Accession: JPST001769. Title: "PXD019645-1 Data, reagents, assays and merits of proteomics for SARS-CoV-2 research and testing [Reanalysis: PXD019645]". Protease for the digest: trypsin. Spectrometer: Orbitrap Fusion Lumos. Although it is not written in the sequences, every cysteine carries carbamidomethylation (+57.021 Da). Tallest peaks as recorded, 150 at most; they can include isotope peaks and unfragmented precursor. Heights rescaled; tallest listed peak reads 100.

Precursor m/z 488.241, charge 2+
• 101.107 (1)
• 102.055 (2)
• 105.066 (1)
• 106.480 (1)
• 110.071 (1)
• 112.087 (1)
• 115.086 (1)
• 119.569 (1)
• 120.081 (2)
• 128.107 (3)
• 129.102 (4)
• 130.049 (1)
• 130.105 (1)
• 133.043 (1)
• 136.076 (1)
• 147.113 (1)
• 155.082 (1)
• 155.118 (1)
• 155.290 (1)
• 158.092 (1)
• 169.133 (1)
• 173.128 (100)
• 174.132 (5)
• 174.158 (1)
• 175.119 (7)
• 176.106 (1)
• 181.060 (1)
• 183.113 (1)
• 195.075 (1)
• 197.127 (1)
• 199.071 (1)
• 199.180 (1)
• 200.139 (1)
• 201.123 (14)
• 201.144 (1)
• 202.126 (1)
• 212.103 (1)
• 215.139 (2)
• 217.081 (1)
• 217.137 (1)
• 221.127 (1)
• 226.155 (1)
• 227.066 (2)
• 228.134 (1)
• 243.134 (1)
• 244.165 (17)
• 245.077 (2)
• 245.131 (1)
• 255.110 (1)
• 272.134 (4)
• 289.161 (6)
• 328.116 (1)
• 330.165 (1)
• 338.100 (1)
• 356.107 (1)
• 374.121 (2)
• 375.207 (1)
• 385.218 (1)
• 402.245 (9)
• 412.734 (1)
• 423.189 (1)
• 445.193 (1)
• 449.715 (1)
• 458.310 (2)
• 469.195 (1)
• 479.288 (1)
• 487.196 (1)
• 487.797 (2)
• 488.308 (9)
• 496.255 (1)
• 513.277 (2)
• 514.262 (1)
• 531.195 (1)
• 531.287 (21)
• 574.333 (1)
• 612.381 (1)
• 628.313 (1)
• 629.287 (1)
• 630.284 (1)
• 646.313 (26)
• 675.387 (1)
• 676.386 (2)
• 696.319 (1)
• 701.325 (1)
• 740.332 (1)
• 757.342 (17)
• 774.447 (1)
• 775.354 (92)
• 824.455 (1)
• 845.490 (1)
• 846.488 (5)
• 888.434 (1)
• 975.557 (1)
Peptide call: SIEDELNR (prob. 50%); else SLEDEINR (prob. 50%)
I/L variants: identical fragment masses.
Assignments for the first candidate:
imm E 102.055
imm R-NH3 112.087
y1-NH3 158.092
a2 173.128
a2 13C 174.132
y1 175.119
b2-H2O 183.113
internal LN-CO 200.139
b2 201.123
b2 13C 202.126
internal IE-CO 215.139
internal ED-CO 217.081
internal ED-H2O 227.066
internal LN 228.134
internal IE 243.134
internal ED 245.077
y2-NH3 272.134
y2 289.161
b3 330.165
internal EDE-H2O 356.107
internal EDE 374.121
y3-NH3 385.218
y3 402.245
b4 445.193
y4-H2O 513.277
y4-NH3 514.262
y4 531.287
y5-NH3 629.287
y5 646.313
y6-H2O 757.342
y6 775.354
y7 888.434